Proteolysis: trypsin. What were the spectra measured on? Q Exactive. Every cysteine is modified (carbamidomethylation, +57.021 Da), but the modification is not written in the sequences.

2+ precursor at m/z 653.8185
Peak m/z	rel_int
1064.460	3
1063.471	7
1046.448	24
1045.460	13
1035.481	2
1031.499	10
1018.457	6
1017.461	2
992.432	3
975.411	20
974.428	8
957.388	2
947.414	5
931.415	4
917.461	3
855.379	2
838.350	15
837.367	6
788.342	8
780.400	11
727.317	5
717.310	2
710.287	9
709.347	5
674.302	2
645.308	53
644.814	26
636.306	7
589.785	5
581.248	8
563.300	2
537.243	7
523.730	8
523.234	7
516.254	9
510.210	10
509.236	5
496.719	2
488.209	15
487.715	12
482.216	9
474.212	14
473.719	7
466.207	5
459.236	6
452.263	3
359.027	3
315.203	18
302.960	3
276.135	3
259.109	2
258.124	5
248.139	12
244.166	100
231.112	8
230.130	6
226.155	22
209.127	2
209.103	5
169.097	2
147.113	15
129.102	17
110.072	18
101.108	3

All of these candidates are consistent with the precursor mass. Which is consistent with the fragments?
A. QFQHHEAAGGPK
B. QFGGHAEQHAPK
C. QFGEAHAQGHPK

B, sequence QFGGHAEQHAPK.

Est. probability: 0.99
Ion assignments: 244.166 -> y2, 645.308 -> parent-NH3^2, 644.814 -> parent-H2O^2, 1046.448 -> b10-NH3, 226.155 -> y2-H2O, 975.411 -> b9-NH3, 315.203 -> y3, 110.072 -> imm. H, 129.102 -> y1-H2O, 147.113 -> y1, 838.350 -> b8-NH3, 488.209 -> b9-NH3^2, 1045.460 -> b10-H2O, 248.139 -> a2, 487.715 -> b9-H2O^2, 780.400 -> y7, 1031.499 -> y10, 510.210 -> b5-NH3, 516.254 -> y10^2, 710.287 -> b7-NH3, 974.428 -> b9-H2O, 581.248 -> b6-NH3, 523.730 -> b10-NH3^2, 1063.471 -> b10, 523.234 -> b10-H2O^2, 459.236 -> y8^2, 837.367 -> b8-H2O, 466.207 -> int. HAEQ, 258.124 -> b2-H2O, 589.785 -> y11^2, 727.317 -> b7, 209.103 -> int. HA, 452.263 -> y4, 917.461 -> y8, 992.432 -> b9, 276.135 -> b2, 101.108 -> imm. K, 259.109 -> b2-NH3, 1035.481 -> a10, 855.379 -> b8, 496.719 -> b9^2, 563.300 -> y5-NH3, 169.097 -> int. AP